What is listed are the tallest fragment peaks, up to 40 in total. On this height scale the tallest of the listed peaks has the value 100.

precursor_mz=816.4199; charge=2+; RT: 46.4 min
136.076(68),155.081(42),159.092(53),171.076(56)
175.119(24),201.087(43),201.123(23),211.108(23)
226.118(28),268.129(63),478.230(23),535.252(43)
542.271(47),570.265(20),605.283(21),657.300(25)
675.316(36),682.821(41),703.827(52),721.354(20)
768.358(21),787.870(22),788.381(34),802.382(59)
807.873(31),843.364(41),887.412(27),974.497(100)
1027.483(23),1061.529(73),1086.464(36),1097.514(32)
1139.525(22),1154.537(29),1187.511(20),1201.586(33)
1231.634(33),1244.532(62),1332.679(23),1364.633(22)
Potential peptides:
- AEVTGLSPGVTYYFK (confidence 90%)
Modifications: none | Molecular formula: C77H114N16O23 | Theoretical neutral mass: 1630.8243 Da | Precursor mass error: +0.6 ppm | Explained intensity: 24% | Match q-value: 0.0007 | Precursor neutral mass: 1630.825 Da | Residues whose order the peaks leave open: A1-E2, G5-L6, P8-V10, T11-K15
Fragment ions:
| m/z | ion |
|---|---|
| 721.354 | y5 |
| 974.497 | y8 |
| 1061.529 | y9 |
| 1231.634 | y11 |
| 1332.679 | y12 |
| 201.087 | b2 |
| 136.076 | immonium Y |

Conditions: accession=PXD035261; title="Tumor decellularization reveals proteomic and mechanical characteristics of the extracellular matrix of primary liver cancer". Species: Homo sapiens. Digest: trypsin. Run on Orbitrap Fusion Lumos, fragmented with HCD.